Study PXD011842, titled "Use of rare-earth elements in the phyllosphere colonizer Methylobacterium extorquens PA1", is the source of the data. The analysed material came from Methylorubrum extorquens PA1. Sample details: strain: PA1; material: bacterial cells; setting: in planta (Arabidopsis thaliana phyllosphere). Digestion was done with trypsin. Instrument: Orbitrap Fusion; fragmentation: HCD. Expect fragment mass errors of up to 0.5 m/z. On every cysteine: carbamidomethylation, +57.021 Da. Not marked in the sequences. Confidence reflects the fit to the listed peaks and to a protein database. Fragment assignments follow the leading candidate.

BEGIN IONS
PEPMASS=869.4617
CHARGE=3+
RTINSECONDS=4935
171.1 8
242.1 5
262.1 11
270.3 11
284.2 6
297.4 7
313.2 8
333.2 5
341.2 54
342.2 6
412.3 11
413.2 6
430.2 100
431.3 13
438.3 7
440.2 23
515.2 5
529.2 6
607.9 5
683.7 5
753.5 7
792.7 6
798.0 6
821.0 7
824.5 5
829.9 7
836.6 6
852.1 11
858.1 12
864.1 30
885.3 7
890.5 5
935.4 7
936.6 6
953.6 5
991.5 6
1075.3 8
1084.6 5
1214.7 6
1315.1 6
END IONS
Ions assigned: y2 at 262.1, y3 at 333.2, y4 at 430.2, y5 at 529.2, y11 at 1214.7, y11 2+ at 607.9, y16 2+ at 836.6, b2 at 171.1, b3 at 270.3, b4 at 341.2, b5 at 440.2, b11 at 935.4, b17 2+ at 753.5, y22-H2O 2+ at 1075.3, a3 at 242.1, a5 or y4-H2O at 412.3, y4 isotope at 431.3
Ranking:
1. VAVAVPAGAAQGEATVIENDLTVPADK 90%
Modifications: none | Mass error: +1.3 ppm | Share of listed intensity explained: 62% | Backbone bonds with an ion: 11 of 26 | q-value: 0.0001 | Protein: Uncharacterized protein (KEC54_03265, A0AAX3WIX1) | Residues: 143-169 | Species: Methylorubrum extorquens | Precursor neutral mass: 2605.363 Da | Order not fixed by the main ion series: V1-A2, P6-Q11, G12-V16, E18-T22, D26-K27